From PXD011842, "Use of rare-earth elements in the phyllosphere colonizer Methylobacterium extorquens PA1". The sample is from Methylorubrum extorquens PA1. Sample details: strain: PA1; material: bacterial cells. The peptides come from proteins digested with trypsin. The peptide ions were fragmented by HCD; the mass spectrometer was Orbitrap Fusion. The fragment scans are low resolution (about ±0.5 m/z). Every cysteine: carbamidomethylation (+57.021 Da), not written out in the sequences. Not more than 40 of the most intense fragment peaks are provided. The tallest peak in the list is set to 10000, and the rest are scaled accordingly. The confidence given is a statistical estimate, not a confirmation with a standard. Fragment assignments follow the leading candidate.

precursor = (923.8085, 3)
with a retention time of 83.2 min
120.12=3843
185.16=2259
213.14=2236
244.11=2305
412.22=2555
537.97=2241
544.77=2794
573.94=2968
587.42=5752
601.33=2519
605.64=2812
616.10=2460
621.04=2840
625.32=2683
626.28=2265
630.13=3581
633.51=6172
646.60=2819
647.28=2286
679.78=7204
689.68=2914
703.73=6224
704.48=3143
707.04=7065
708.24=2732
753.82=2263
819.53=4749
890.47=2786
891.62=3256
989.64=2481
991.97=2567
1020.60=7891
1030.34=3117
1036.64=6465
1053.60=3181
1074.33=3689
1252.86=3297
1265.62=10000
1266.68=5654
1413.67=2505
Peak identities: y11 (1265.62) | b12^2 (679.78) | y12^2 (707.04) | b19^3 (703.73) | y11^2 (633.51) | y11 isotope (1266.68) | y7 (819.53) | imm F (120.12) | b11^2 (630.13) | y9 (1053.60) | b5 (646.60) | y8 (890.47) | b10^2 (601.33) | b8 (989.64)
Ranking:
#1 FRDVKDLDIVGVFPDYASAQTAWR, 90%
Molecular formula: C127H189N33O37
Cleavages seen: 10 of 23
Taxon: Methylorubrum extorquens
Order not shown by the fragments: F1-K5, D6-D8, I9-V10, P14-D15, S18-A19, Q20-R24